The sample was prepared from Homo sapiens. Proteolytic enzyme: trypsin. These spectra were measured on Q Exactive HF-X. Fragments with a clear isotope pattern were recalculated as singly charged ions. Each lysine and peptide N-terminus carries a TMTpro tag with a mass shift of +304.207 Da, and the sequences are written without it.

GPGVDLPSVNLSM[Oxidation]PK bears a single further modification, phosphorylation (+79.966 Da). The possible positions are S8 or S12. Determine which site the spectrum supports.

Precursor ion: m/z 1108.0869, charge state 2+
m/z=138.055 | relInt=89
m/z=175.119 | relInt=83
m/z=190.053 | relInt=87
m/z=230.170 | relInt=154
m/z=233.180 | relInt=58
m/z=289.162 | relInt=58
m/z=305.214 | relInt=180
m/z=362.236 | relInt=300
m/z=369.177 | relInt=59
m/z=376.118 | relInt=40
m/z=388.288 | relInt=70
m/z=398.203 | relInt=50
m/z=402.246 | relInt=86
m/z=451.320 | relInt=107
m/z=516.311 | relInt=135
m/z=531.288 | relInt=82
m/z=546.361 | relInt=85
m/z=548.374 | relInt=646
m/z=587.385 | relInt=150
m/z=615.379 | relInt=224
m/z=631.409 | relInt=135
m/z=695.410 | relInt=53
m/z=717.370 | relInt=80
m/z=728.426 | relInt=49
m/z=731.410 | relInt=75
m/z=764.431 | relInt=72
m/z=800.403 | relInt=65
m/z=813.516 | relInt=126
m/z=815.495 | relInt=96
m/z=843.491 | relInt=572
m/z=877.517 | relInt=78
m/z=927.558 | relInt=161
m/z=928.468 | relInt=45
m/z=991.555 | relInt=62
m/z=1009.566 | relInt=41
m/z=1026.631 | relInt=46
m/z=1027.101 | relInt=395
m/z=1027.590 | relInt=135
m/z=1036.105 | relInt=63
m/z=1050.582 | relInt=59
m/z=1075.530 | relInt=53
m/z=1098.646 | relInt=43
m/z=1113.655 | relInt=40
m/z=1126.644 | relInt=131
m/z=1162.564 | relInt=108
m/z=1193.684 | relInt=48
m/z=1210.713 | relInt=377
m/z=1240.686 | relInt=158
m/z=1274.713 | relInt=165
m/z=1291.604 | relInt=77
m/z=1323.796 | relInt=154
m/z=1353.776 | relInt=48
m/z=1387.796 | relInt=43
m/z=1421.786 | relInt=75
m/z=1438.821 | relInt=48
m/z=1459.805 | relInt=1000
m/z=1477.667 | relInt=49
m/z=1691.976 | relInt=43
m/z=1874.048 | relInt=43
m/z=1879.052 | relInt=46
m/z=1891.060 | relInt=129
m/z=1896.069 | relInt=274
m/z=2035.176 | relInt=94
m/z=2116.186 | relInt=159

Localized to S12: GPGVDLPSVNLS[Phospho]M[Oxidation]PK. When tested against b9 at 1126.644, b10 at 1240.686 and b11 at 1353.776, the placement at S12 holds and the placement at S8 does not.

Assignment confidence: almost certain, 99%
Interpreted peaks:
y1 451.320
y2 548.374
y3 695.410
b1 362.236
b3 516.311
b4 615.379
b6 843.491
b9 1126.644
b10 1240.686
b11 1353.776
y3-CH4SO 631.409
y4-H3PO4 764.431
y5-H3PO4 877.517
y6-H3PO4 991.555
y9-H3PO4 1274.713
y10-H3PO4 1387.796
b8-H2O 1009.566
a4 587.385
a6 815.495
a9 1098.646
internal-PGVD 369.177
internal-PSVN 398.203
tag ion 305.214